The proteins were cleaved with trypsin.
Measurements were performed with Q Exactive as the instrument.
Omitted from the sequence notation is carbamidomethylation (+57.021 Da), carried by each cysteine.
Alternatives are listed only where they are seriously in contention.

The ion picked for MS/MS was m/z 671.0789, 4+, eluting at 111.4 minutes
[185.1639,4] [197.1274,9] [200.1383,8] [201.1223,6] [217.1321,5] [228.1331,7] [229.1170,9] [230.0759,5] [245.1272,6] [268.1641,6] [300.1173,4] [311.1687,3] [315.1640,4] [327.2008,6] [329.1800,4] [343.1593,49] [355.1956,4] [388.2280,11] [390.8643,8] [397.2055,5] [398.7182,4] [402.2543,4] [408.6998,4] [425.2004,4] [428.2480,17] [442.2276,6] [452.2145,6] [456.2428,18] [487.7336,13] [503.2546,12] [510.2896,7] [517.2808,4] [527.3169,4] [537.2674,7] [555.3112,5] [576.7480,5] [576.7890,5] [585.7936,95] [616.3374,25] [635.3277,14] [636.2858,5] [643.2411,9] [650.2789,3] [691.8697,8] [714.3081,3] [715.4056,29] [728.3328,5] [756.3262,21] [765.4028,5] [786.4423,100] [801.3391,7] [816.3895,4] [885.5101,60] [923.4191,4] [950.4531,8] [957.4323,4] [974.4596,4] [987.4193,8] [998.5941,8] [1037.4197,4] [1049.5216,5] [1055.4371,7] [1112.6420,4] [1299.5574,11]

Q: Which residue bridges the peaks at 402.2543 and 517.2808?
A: With a residue mass of 115.0269, aspartate (D) matches the gap of 115.0265.

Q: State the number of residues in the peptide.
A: It has 24 residues.

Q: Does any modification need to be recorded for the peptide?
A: No modifications to list.

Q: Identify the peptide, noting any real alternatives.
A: FNDEHIPDSPFIVPVASPSDDARR (prob. 99%)

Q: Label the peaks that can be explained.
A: [(268.1641, "int PVA"), (300.1173, "int PDS"), (355.1956, "int PVAS"), (390.8643, "y11+++"), (402.2543, "y3"), (408.6998, "y7++"), (452.2145, "y8++"), (487.7336, "y9++"), (517.2808, "y4"), (537.2674, "y10++"), (576.7480, "b10++"), (576.7890, "y11-H2O++"), (585.7936, "y11++"), (635.3277, "y12++"), (643.2411, "b5"), (650.2789, "b11++"), (691.8697, "y13++"), (728.3328, "a6"), (756.3262, "b6"), (765.4028, "y14++"), (816.3895, "y7"), (957.4323, "y9-NH3"), (974.4596, "y9"), (1037.4197, "b9-H2O"), (1055.4371, "b9"), (1299.5574, "b11")]
Likely also present: LDNLVAVIDVNR, 2+, precursor 670.88. Ions: b2 229.1170, b3 343.1593, y3 388.2280, b4 456.2428, y4 503.2546, b5 555.3112, y5 616.3374, y6 715.4056, y7 786.4423, y8 885.5101, y9 998.5941, y10 1112.6420